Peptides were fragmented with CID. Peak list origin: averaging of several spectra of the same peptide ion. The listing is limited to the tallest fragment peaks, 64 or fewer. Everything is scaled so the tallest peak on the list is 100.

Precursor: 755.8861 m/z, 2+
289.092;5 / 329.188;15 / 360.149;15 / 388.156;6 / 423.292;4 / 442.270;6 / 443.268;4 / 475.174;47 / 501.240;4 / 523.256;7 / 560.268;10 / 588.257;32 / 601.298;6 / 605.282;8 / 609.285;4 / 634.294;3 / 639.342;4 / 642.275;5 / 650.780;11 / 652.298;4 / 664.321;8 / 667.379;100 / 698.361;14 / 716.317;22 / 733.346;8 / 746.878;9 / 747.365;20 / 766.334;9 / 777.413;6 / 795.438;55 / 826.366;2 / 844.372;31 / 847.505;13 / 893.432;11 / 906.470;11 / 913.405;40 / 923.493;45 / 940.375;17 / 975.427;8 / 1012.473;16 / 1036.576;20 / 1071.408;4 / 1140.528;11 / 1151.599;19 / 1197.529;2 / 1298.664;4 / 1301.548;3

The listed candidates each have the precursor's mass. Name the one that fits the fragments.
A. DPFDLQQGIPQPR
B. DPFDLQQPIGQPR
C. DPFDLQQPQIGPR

C, sequence DPFDLQQPQIGPR. Counting the matched b and y ions gives 12 for A, 12 for B and 14 for C.

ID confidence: high
Matched peaks: 329.188 (y3) | 442.270 (y4) | 667.379 (y6) | 795.438 (y7) | 923.493 (y8) | 1036.576 (y9) | 1151.599 (y10) | 1298.664 (y11) | 698.361 (y12^2) | 360.149 (b3) | 475.174 (b4) | 588.257 (b5) | 716.317 (b6) | 844.372 (b7) | 906.470 (y8-NH3) | 826.366 (b7-H2O) | 560.268 (a5) | 746.878 (p-H2O^2) | 747.365 (p-NH3^2) | 443.268 (y4+i)